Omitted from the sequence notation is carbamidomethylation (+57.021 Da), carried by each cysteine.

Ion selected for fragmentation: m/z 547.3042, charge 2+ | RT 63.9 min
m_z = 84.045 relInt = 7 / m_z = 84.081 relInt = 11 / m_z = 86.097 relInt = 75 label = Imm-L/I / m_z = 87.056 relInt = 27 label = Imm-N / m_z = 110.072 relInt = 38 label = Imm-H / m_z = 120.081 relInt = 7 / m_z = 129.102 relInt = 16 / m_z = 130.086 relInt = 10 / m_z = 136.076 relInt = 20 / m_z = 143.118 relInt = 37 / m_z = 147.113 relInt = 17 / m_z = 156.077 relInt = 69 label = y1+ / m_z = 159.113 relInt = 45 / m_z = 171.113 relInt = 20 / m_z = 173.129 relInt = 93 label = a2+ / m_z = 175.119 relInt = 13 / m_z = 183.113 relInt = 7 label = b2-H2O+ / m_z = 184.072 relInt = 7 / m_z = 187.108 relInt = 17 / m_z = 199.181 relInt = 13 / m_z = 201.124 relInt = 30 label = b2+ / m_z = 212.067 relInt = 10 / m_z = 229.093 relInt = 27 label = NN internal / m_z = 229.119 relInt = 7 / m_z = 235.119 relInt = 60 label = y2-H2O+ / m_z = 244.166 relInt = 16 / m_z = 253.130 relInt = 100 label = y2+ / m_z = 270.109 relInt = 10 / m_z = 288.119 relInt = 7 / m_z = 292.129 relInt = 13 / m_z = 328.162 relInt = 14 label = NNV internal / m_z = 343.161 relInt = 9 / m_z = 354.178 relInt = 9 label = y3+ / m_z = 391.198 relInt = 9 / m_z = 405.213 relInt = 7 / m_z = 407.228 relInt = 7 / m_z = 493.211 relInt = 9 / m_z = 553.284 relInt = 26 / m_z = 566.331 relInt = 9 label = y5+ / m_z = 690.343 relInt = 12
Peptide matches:
#1 SLNNVVLTPH (confidence 0.98)
PTMs: none; Formula: C48H80N14O15; Mass error: +1.0 ppm; Intensity explained: 59%; Protein match: Putative 2-hydroxyacid dehydrogenase SAV2305 (SAV2305, Q99RW8); Protein positions: 274-283; Organism: Staphylococcus aureus; Measured neutral mass: 1092.594 Da

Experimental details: Species of origin: Staphylococcus aureus. Experimental condition: strain: SA191REV (sequence type 239); material: cells; medium: LB. The digestion used trypsin. Analysis was carried out on Q Exactive HF.